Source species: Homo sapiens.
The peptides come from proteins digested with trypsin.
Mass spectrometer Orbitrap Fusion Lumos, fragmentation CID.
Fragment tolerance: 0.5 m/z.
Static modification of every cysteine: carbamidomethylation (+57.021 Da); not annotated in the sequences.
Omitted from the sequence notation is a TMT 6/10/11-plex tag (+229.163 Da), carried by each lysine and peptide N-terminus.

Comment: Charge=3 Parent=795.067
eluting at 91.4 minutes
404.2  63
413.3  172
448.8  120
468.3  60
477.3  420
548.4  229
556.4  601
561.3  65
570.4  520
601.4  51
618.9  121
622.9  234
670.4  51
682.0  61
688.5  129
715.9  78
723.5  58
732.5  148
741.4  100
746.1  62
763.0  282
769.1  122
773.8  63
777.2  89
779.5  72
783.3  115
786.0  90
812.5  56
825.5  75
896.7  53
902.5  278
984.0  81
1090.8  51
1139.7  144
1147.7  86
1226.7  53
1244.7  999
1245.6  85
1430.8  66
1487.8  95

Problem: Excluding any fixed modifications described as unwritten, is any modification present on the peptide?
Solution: No, there is none to report.

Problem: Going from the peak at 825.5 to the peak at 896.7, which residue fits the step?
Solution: With a residue mass of 71.0, alanine (A) matches the gap of 71.2.

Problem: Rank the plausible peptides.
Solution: GGSGLSHAGWPGSTPSVSDLER
Estimated confidence: secure

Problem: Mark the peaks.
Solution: 902.5: y8; 1090.8: y10; 1147.7: y11; 1244.7: y12; 622.9: y12^2; 1430.8: y13; 715.9: y13^2; 1487.8: y14; 688.5: b6; 825.5: b7; 896.7: b8; 448.8: b8^2; 477.3: b9^2; 1139.7: b10; 570.4: b10^2; 618.9: b11^2; 741.4: b14^2; 984.0: b19^2; 1226.7: y12-H2O; 670.4: b6-H2O; 682.0: b13-H2O^2; 732.5: b14-H2O^2; 413.3: b3-H2O or b7^2; 1245.6: y12 M+1

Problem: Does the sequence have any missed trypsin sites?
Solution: None present.

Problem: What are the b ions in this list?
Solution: b6, b7, b8, b9, b10, b11, b14 and b19.